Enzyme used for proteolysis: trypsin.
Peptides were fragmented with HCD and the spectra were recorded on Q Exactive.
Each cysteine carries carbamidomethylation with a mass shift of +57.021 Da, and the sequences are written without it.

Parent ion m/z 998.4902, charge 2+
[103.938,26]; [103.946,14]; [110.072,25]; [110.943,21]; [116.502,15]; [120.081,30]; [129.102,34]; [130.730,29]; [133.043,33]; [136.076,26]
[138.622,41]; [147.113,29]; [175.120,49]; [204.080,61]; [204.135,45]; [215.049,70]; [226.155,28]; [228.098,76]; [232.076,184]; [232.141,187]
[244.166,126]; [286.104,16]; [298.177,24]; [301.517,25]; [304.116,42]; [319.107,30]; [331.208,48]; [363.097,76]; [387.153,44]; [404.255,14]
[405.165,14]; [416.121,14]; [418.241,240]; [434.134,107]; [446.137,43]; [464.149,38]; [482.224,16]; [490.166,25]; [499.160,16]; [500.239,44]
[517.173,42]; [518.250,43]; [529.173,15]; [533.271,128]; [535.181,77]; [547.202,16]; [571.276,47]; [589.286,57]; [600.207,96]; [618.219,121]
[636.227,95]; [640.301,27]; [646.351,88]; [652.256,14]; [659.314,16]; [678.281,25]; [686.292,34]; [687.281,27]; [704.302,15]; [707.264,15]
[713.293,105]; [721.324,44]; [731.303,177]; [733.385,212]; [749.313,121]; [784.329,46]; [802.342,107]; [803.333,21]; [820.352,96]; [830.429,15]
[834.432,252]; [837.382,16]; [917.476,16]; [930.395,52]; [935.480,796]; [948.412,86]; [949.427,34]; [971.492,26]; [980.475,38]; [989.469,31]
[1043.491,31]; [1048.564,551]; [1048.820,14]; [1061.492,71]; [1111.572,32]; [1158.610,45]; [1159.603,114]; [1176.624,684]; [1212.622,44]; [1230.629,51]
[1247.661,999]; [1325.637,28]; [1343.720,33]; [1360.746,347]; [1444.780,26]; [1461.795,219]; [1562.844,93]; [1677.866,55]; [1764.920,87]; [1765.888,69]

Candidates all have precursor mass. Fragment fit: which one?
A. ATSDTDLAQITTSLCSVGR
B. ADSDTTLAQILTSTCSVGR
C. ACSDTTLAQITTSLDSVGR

Option C.

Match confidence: confident, 99%
Peak assignments: y1 (175.12), y2 (232.14), y3 (331.21), y4 (418.24), y5 (533.27), y6 (646.35), y7 (733.39), y8 (834.43), y9 (935.48), y10 (1048.56), y11 (1176.62), y12 (1247.66), y13 (1360.75), y14 (1461.80), y15 (1562.84), y16 (1677.87), b2 (232.08), b3 (319.11), b4 (434.13), b5 (535.18), b6 (636.23), b7 (749.31), b8 (820.35), b9 (948.41), b10 (1061.49), y9-H2O (917.48), y11-H2O (1158.61), y11-NH3 (1159.60), y12-NH3 (1230.63), y13-NH3 (1343.72), y14-NH3 (1444.78), y16-H2O²⁺ (830.43), b4-H2O (416.12), b5-H2O (517.17), b6-H2O (618.22), b7-H2O (731.30), b8-H2O (802.34), b9-H2O (930.40), b10-H2O (1043.49), a2 (204.08), a7 (721.32), internal-SDT-H2O (286.10), internal-SDT (304.12), internal-CSD (363.10), imm C(cam) (133.04)